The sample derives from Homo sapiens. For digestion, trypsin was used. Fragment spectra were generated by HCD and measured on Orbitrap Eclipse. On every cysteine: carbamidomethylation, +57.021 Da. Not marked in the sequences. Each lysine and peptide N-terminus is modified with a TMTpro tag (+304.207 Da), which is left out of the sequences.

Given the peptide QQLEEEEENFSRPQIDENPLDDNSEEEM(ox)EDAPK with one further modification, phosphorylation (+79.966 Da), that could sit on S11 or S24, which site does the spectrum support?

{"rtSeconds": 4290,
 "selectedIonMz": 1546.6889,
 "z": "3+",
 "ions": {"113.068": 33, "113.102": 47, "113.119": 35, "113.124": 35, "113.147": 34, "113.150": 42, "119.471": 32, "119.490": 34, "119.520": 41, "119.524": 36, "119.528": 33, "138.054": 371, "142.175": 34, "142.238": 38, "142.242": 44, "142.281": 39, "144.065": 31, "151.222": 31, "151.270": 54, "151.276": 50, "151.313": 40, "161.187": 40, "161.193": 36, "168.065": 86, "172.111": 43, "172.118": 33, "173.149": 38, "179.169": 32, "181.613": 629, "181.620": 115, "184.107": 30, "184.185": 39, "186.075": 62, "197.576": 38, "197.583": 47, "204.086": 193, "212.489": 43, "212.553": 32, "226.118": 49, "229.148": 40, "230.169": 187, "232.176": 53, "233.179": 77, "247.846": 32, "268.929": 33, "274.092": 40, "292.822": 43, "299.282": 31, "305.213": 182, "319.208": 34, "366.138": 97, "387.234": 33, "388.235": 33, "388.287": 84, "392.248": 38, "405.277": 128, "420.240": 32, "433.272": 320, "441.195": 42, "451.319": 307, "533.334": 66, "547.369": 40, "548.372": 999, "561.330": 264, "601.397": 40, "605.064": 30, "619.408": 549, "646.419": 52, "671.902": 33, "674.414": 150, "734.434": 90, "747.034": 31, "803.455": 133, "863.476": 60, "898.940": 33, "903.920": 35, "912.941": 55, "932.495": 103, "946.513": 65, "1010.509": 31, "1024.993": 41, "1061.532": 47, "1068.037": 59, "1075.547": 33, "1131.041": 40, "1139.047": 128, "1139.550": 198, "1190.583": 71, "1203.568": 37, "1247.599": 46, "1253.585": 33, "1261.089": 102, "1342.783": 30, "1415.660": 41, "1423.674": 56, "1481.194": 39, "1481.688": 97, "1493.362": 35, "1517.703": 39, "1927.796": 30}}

S24 accounts for b14²⁺ at 1024.993, b16²⁺ at 1139.047 and b17²⁺ at 1203.568, which S11 cannot do. S24 bears the modification, and the peptide is QQLEEEEENFSRPQIDENPLDDNS(ph)EEEM(ox)EDAPK.

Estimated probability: 0.99
Fragment matches:
mz,ion
548.372,y2
619.408,y3
433.272,b1
451.319,y1
561.330,b2
1139.550,y7
305.213,whole tag
674.414,b3
803.455,b4
405.277,a1
1139.047,b16²⁺
932.495,b5
734.434,y4
1190.583,b7
533.334,a2
946.513,y6-CH4SO
863.476,y5
646.419,a3
226.118,internal PQ
1061.532,b6
441.195,internal PLDD
1024.993,b14²⁺
1415.660,b9-H2O
601.397,y3-H2O
1203.568,b17²⁺
903.920,b12-NH3²⁺
1010.509,y6